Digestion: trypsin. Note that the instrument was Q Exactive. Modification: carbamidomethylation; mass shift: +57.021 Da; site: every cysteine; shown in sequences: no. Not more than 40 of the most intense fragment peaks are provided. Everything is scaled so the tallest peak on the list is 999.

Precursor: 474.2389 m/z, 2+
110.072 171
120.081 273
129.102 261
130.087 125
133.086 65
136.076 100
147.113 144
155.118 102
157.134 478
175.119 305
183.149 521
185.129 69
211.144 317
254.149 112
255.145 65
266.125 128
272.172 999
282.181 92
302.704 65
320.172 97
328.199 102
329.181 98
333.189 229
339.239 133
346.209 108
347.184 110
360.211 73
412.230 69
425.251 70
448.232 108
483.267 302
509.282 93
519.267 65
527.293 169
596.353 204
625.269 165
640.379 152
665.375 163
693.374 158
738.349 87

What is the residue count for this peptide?
It contains 8 residues.

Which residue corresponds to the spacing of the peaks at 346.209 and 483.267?
Subtraction gives 137.058, which matches the residue mass of histidine (H) (137.059).

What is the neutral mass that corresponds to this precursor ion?
M = (m/z − 1.00728) × 2 = 946.463 Da.

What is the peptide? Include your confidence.
AIS(+79.97)IHQAK
Conf.: near certain

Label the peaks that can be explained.
- a2, 157.13
- y4, 483.27
- y1-H2O, 129.10
- y6-H3PO4²⁺, 333.19
- y5, 596.35
- imm. H, 110.07
- y6-H3PO4, 665.38
- y1, 147.11
- y1-NH3, 130.09
- b3-H3PO4, 254.15
- y3, 346.21
- y3-H2O, 328.20
- y3-NH3, 329.18
- precursor-H3PO4²⁺, 425.25
- b2, 185.13

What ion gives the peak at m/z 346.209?
At m/z 346.209 the ion is y3, which denotes the last 3 residues (QAK), charge 1+.

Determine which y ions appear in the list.
y1, y3, y4 and y5.

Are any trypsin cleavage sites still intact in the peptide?
No, none.